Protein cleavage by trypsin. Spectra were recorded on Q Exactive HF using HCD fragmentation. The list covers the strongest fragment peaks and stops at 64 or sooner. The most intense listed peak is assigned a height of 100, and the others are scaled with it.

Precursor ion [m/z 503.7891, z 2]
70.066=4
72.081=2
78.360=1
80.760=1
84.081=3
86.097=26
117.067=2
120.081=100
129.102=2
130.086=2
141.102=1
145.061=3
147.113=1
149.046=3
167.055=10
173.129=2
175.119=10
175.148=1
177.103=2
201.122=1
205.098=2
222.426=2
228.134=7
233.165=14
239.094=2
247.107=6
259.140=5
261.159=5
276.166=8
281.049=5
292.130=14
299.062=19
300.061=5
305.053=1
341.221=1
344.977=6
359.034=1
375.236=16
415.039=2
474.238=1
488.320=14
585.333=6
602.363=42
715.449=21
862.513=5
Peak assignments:
y1: 175.119
y2: 276.166
y3: 375.236
y4: 488.320
y5: 602.363
y6: 715.449
y7: 862.513
b2: 145.061
b3: 292.130
y2-17: 259.140
y5-17: 585.333
a2: 117.067
internal VT-28: 173.129
internal GF-28: 177.103
internal VT: 201.122
internal GF: 205.098
internal IN: 228.134
internal FI-28: 233.165
internal FI: 261.159
internal INL: 341.221
imm(V): 72.081
imm(L/I): 86.097
imm(F): 120.081
Possible peptides:
#1 SGFINLVTR | confident
Elemental formula: C45H75N13O13 | Explained intensity: 79% | Backbone bonds with an ion: 7 of 8 | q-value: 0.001 | Order not fixed by the main ion series: S1-G2